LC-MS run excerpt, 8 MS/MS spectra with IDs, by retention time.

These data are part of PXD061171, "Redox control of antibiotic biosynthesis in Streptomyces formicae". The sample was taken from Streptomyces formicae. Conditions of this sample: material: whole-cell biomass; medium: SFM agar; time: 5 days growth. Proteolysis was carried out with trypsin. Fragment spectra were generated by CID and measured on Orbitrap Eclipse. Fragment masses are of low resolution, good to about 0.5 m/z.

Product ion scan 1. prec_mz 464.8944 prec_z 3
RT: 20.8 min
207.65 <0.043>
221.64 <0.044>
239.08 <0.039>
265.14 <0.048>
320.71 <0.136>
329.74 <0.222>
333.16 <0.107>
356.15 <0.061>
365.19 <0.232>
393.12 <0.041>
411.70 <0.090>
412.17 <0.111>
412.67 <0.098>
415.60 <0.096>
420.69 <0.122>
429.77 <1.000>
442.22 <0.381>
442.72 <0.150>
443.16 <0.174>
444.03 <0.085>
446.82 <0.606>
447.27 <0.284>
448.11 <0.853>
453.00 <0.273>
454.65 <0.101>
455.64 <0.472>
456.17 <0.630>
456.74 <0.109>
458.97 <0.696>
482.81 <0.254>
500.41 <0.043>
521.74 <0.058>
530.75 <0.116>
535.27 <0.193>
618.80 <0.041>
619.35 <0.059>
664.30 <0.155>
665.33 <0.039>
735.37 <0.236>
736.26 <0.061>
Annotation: 333.16 y3 +ASR, 448.11 y4 +D, 535.27 y5 +S, 664.30 y6 +E, 735.37 y7 +A, 442.22 b1 +[TMTpro]-H, 221.64 b1^2+, 265.14 b2^2+ +S, 329.74 b3^2+ +E, 365.19 b4^2+ +A, 429.77 b5^2+ +E, 530.75 b7^2+ +SD, 420.69 b5-H2O^2+, 521.74 b7-H2O^2+, 458.97 precursor-H2O^3+, 665.33 y6 M+1, 736.26 y7 M+1
Plausible peptides:
* [TMTpro]-HSEAESDASR (prob. 99%)
Protein match: UvrABC system protein A (uvrA, A0A291Q5X3)

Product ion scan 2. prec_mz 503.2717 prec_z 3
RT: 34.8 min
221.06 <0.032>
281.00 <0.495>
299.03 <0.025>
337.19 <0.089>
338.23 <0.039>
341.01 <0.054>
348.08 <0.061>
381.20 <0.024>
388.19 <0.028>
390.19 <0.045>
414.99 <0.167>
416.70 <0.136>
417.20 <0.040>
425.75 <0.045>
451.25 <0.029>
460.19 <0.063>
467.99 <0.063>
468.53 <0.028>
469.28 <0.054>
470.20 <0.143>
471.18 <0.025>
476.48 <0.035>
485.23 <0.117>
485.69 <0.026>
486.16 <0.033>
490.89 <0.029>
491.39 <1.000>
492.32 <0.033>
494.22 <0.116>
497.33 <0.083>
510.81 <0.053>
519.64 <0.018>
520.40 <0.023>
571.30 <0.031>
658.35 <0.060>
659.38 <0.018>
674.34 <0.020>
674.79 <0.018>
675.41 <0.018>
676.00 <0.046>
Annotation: 470.20 y4, 571.30 y5 +T, 451.25 y9^2+, 520.40 b3 +[TMTpro]-SGA, 416.70 b7-H2O^2+, 497.33 precursor-H2O^3+, 471.18 y4 M+1
Plausible peptides:
* [TMTpro]-SGASATASTPTPR (prob. 90%)
Protein match: Putative RNA polymerase sigma factor (KY5_4536c, A0A291QDJ5)

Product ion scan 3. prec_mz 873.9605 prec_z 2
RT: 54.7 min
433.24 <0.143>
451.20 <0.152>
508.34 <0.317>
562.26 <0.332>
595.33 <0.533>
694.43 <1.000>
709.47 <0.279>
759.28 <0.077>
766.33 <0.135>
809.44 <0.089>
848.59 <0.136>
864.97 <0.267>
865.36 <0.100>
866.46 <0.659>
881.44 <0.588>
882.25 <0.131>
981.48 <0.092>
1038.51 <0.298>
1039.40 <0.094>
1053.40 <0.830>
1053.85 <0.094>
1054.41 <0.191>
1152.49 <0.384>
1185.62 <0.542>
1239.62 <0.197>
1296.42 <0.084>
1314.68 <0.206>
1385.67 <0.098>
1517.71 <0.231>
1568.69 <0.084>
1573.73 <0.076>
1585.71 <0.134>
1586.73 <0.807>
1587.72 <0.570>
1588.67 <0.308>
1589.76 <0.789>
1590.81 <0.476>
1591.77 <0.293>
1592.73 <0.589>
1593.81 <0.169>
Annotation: 451.20 y1 +K[TMTpro], 508.34 y2 +G, 595.33 y3 +S, 694.43 y4 +V, 809.44 y5 +D, 866.46 y6 +G, 981.48 y7 +D, 1038.51 y8 +G, 1185.62 y9 +F, 1314.68 y10 +E, 1385.67 y11 +A, 433.24 b2 +[TMTpro]-GA, 562.26 b3 +E, 709.47 b4 +F, 766.33 b5 +G, 881.44 b6 +D, 1053.40 b8 +GD, 1152.49 b9 +V, 1239.62 b10 +S, 864.97 precursor-H2O^2+, 882.25 b6 M+1, 1039.40 y8 M+1
Plausible peptides:
* [TMTpro]-GAEFGDGDVSGK[TMTpro] (prob. 99%)
Protein match: serine-type D-Ala-D-Ala carboxypeptidase (KY5_3489c, A0A291QAI1)

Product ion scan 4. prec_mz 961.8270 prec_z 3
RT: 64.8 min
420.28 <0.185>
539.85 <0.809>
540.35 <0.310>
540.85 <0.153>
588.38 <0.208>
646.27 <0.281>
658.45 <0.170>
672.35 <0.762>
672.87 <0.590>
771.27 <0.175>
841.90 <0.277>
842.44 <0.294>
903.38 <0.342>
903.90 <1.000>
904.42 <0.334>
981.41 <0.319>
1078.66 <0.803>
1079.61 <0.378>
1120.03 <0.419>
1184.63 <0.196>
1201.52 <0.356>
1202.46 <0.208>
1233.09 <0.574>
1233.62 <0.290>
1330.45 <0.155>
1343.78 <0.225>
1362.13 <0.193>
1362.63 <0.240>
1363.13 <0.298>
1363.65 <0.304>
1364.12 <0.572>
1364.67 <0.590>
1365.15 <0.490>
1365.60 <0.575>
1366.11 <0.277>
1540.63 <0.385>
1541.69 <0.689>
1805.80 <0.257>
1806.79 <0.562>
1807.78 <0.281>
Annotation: 646.27 y6, 981.41 y9 +GYD, 1201.52 y11 +GY, 1330.45 y12 +E, 1540.63 y14 +PL, 771.27 y14^2+, 1805.80 y17 +PPA, 903.90 y17^2+, 1233.09 y20^2+ +K[TMTpro]PE, 420.28 b1 +[TMTpro]-D, 1078.66 b4 +K[TMTpro]PE, 539.85 b4^2+, 588.38 b5^2+ +P, 1343.78 b7 +PA, 672.35 b7^2+, 842.44 b10^2+ +PLE, 1120.03 b15^2+, 1079.61 b4 M+1, 1202.46 y11 M+1
Plausible peptides:
* [TMTpro]-DK[TMTpro]PEPPAPLEGYGYDESSAPR (prob. 90%)
Protein match: Glutamine synthetase family protein (KY5_2596, A0A291Q867)

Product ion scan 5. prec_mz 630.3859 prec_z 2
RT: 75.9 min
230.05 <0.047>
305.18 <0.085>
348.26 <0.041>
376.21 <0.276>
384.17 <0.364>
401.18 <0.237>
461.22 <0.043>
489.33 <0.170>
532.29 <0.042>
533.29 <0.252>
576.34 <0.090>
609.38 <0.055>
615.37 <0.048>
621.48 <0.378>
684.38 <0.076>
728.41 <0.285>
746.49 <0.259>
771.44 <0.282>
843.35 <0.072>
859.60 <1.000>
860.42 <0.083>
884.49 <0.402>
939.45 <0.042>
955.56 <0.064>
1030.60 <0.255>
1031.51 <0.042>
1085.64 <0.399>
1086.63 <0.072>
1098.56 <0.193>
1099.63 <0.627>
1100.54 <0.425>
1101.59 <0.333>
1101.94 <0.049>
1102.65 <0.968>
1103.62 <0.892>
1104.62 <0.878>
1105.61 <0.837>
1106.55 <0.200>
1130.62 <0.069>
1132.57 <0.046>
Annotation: 401.18 y3 +PER, 684.38 y6 +GLL, 771.44 y7 +S, 884.49 y8 +L, 376.21 b1 +[TMTpro]-A, 489.33 b2 +L, 576.34 b3 +S, 746.49 b5 +GL, 859.60 b6 +L, 1085.64 b8 +PE, 384.17 y3-NH3, 609.38 y5-H2O, 305.18 y5-H2O^2+, 615.37 b4-H2O, 728.41 b5-H2O, 348.26 a1, 461.22 a2, 621.48 precursor-H2O^2+, 860.42 b6 M+1, 1086.63 b8 M+1
Plausible peptides:
* [TMTpro]-ALSGLLPER (prob. 99%)

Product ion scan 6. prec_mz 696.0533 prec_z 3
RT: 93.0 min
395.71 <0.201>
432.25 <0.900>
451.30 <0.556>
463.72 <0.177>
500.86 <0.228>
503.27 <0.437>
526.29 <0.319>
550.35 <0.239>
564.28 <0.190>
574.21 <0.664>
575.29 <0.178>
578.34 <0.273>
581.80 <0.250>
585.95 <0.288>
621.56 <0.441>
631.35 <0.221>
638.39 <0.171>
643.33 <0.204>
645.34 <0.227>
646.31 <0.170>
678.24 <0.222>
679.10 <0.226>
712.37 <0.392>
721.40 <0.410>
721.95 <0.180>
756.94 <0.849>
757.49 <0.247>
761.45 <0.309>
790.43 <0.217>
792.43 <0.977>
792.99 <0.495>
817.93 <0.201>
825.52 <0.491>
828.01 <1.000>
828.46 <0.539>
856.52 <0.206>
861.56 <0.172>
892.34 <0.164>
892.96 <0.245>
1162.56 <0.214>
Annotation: 526.29 y4, 712.37 y5 +W, 825.52 y6 +L, 578.34 b2 +[TMTpro]-C[Carbamidomethyl]L, 790.43 b4 +LV, 861.56 b5 +A, 1162.56 b8 +DEG, 581.80 b8^2+, 631.35 b9^2+ +V, 679.10 b10-H2O^2+, 550.35 a2
Plausible peptides:
* [TMTpro]-C[Carbamidomethyl]LLVADEGVLWTLHR (prob. 90%)

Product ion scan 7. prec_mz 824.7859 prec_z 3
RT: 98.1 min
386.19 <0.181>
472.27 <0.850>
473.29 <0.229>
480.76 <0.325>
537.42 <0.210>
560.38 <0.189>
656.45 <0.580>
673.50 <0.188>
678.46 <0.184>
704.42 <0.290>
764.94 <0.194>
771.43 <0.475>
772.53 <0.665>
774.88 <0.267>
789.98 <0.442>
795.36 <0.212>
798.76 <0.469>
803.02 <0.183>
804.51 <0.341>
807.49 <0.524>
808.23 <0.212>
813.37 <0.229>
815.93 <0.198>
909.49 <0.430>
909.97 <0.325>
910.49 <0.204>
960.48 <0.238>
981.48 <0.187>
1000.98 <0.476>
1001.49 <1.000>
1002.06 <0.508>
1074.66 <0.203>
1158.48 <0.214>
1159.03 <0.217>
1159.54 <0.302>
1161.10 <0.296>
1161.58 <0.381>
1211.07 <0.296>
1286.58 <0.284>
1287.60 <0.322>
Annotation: 472.27 y4, 795.36 y7 +AHD, 981.48 y9 +AD, 1286.58 y12 +GTF, 704.42 y20^3+, 560.38 b3 +[TMTpro]-GVV, 673.50 b4 +L, 960.48 b7 +TDA, 537.42 b8^2+ +L, 1001.49 b17^2+, 473.29 y4 M+1
Plausible peptides:
* [TMTpro]-GVVLTDALIGTFADAHDPSLR (prob. 90%)
Protein match: Beta-carotene ketolase (KY5_7666, A0A291QMH0)

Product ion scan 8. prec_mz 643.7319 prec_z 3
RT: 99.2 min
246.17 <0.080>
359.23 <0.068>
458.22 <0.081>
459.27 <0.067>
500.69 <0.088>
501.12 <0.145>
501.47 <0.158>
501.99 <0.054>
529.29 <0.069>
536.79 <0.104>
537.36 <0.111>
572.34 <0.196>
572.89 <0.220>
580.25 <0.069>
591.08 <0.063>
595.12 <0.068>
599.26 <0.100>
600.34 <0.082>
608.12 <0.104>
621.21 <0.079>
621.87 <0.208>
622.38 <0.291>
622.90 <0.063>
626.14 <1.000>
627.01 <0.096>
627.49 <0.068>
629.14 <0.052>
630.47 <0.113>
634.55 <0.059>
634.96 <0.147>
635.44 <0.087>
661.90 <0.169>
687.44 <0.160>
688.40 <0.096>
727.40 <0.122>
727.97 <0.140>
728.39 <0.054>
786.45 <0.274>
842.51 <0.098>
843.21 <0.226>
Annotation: 246.17 y2 +AR, 359.23 y3 +L, 458.22 y4 +V, 529.29 y5 +A, 630.47 y6 +T, 687.44 y7 +G, 786.45 y8 +V, 500.69 y11^2+ +AAA, 536.79 b9^2+, 572.34 b10^2+ +A, 622.38 b11^2+ +V, 842.51 b16^2+, 501.47 b2-H2O or b8^2+, 727.40 b4-H2O or b14-H2O^2+
Plausible peptides:
* [TMTpro]-TLLIGGAAAAVGTAVLAR (prob. 90%)
Protein match: N-acetylmuramoyl-L-alanine amidase (KY5_5644c, A0A291QGD0)